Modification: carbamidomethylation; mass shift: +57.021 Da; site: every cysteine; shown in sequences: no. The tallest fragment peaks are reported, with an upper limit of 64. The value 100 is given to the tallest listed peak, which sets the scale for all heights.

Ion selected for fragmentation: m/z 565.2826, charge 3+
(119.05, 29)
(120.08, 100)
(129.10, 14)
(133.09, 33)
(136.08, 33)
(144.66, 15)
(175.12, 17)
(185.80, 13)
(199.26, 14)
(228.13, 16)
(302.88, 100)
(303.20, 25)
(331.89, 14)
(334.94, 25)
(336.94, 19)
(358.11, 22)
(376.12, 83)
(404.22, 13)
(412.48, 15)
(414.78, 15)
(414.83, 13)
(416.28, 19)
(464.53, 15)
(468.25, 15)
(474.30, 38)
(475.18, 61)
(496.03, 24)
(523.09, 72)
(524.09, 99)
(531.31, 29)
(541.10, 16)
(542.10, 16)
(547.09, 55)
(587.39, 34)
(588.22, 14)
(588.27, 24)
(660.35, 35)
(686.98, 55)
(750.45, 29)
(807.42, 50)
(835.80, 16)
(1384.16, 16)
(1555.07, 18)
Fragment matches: {"303.20": "y3+", "416.28": "y4+", "531.31": "y5+", "660.35": "y6+", "807.42": "y7+", "376.12": "b3+", "475.18": "b4+", "588.27": "b5+", "129.10": "y1-H2O+", "358.11": "b3-H2O+", "120.08": "Imm-F"}
Leading candidate: [Acetyl]-ADM[Oxidation]VIEAVFEDLGVK, probability 85%
Mods: acetylation on the N-terminus and oxidation on M3
Formula: C75H120N16O26S
Precursor error: -1.2 ppm
Bonds covered: 8 of 14
From protein: Trifunctional enzyme subunit alpha, mitochondrial (Hadha, Q8BMS1)
Protein positions: 441-455

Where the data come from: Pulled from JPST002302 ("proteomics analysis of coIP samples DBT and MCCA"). Organism of origin: Mus musculus. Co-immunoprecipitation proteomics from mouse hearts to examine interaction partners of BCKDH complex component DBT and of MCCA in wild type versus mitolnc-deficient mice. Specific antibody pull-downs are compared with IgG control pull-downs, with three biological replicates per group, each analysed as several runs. Peptides were produced with trypsin as the protease. Tandem mass spectra were obtained on Q Exactive by means of HCD fragmentation.